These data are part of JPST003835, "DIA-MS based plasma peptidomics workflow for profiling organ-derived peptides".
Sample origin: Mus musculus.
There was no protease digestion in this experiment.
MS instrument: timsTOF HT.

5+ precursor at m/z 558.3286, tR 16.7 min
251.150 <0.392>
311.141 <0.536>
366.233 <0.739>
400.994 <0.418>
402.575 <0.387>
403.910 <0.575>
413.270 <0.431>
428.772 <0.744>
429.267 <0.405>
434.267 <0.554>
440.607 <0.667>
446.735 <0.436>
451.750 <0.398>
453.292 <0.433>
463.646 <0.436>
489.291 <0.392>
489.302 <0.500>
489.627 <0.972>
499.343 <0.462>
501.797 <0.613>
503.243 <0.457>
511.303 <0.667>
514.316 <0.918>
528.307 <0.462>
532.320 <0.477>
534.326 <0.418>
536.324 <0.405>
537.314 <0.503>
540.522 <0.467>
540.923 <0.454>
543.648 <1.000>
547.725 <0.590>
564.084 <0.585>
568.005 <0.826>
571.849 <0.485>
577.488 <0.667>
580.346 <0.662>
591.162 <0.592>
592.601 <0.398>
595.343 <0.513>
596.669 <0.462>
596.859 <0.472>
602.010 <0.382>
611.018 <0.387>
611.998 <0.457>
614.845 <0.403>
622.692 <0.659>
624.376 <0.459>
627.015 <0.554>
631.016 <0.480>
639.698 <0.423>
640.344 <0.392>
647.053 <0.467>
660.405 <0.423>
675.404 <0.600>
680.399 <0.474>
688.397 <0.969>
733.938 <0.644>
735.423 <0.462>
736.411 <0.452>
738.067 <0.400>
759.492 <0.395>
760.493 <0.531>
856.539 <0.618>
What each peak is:
ion	m/z
y4	532.320
y6 +VK	759.492
y7 +P	856.539
y7 2+	428.772
y10 2+ +TTT	580.346
y12 2+ +FY	735.423
y13 3+ +I	528.307
b2 +HL	251.150
b7 2+	453.292
b10 3+ +DGK	402.575
b12 3+ +IF	489.291
b13 3+ +Y	543.648
b15 3+ +TT	611.018
y4-H2O	514.316
b8-H2O 2+	501.797
Shortlist:
1. HLRKLEKDGKIFYTTTPVKKWKA - 90%
PTMs: none; Calculated mass: 2786.5959 Da; Precursor error: +3.8 ppm; Matched intensity: 25%; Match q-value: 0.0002; Source protein: Endoribonuclease LACTB2 (Lactb2, Q99KR3)